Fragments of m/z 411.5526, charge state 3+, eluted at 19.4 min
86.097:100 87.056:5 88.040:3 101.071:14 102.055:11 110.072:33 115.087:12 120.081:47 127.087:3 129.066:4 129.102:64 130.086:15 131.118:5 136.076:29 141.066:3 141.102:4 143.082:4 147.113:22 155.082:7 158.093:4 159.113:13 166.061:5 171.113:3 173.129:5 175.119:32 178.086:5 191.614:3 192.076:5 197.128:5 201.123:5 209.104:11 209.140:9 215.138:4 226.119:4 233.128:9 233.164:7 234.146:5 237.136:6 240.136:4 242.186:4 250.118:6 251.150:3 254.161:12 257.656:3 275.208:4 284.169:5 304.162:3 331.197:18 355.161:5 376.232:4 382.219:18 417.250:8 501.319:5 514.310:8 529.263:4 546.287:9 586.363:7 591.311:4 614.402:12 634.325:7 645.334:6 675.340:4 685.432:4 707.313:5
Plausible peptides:
1) RPQPYPYPSK: secure, 99%
Modifications: none
Formula: C58H85N15O15
Calculated mass: 1231.6350 Da
Precursor error: +0.8 ppm
Backbone bonds with an ion: 7 of 9
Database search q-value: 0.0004
Protein: Thioredoxin-related transmembrane protein 1 (TMX1, Q9H3N1)
Neutral mass: 1231.636 Da
Residues the ladder does not order: R1-P2, P6-Y7
Fragment assignments:
y1-H2O+ 129.102
Imm-Y 136.076
y1+ 147.113
y3+ 331.197
b3+ 382.219
y1-NH3+ 130.086
Imm-Q 101.071
b2+ 254.161
b2-NH3+ 237.136
y2+ 234.146
y5+ 591.311
b4++ 240.136
b3++ 191.614

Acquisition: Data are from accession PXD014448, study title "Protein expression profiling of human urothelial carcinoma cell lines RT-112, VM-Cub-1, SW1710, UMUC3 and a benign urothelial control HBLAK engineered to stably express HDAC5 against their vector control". Species: Homo sapiens. Recorded for this sample: strain: UM-UC-3; material: cultured cells; genotype: HDAC5 overexpression (lentiviral); health: urothelial carcinoma; medium: DMEM GlutaMAX with 10% fetal calf serum. The peptides come from proteins digested with trypsin. Instrument and fragmentation method: Q Exactive, HCD.